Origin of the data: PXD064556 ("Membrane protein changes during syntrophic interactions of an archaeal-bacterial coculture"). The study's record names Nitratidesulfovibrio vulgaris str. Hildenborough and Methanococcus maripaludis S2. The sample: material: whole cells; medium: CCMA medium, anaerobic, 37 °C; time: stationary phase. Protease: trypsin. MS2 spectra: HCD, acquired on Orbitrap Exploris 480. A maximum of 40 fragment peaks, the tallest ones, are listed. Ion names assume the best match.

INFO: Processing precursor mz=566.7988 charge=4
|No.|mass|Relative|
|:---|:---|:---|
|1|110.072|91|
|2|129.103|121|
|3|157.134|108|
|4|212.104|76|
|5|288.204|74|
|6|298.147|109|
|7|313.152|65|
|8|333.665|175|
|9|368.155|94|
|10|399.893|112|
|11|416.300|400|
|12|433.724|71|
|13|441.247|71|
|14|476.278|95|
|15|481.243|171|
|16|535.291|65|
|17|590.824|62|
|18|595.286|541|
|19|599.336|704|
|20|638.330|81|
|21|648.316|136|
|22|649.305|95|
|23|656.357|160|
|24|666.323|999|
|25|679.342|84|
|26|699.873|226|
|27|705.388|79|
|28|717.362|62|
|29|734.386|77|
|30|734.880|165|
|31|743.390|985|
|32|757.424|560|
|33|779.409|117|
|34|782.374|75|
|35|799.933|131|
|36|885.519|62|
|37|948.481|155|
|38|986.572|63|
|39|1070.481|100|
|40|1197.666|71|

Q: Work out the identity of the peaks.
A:
m/z 416.300: y3 +IRK
m/z 757.424: y6 +PED
m/z 885.519: y7 +K
m/z 986.572: y8 +T
m/z 1197.666: y10 +PN
m/z 599.336: y10++
m/z 399.893: y10+++
m/z 656.357: y11++ +N
m/z 699.873: y12++ +S
m/z 743.390: y13++ +S
m/z 799.933: y14++ +L
m/z 368.155: b3 +HTE
m/z 481.243: b4 +L
m/z 595.286: b5 +N
m/z 298.147: b5++
m/z 666.323: b6 +A
m/z 333.665: b6++
m/z 779.409: b7 +L
m/z 433.724: b8++ +S
m/z 129.103: y1-H2O
m/z 590.824: y10-NH3++
m/z 734.386: y13-H2O++
m/z 734.880: y13-NH3++
m/z 648.316: b6-H2O
m/z 638.330: a6
m/z 212.104: NP internal
m/z 313.152: PNT internal
m/z 441.247: PNTK internal
m/z 110.072: imm H

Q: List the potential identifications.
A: {"HTELNALSSNPNTKPEDIRK": "high, 99%"}

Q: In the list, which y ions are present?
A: y3, y6, y7, y8, y10, y11, y12, y13 and y14.

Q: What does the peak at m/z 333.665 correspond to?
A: m/z 333.665 corresponds to b6++, i.e. the first 6 residues (HTELNA), charge 2+.

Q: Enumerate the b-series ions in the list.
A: b3, b4, b5, b6, b7 and b8.